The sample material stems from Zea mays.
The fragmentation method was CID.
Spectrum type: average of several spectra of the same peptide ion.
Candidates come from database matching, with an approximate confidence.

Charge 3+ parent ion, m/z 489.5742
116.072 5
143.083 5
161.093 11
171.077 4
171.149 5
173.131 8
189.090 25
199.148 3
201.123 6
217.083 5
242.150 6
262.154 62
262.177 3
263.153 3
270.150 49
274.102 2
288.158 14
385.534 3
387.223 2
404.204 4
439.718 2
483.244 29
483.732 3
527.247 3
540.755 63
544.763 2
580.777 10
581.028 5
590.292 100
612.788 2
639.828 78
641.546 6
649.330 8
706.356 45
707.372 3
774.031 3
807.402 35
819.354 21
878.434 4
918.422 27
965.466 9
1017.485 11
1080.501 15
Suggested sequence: STVVDSATGGSKDSR
Est. probability: 99%
Chemical formula: C57H99N19O26
Bond coverage: 9 of 14
Peak identities: 161.093 is a2 | 171.077 is b2-H2O | 171.149 is internal VV-CO | 173.131 is internal TV-CO | 189.090 is b2 | 199.148 is internal VV | 201.123 is internal TV | 262.154 is y2 | 263.153 is y2 13C | 270.150 is b3-H2O | 274.102 is internal DSA | 288.158 is b3 | 387.223 is b4 | 404.204 is y8++ | 439.718 is y9++ | 483.244 is y10++ | 540.755 is y11++ | 590.292 is y12++ | 639.828 is y13++ | 649.330 is y6 | 706.356 is y7 | 707.372 is y7 13C | 807.402 is y8 | 878.434 is y9 | 965.466 is y10 | 1080.501 is y11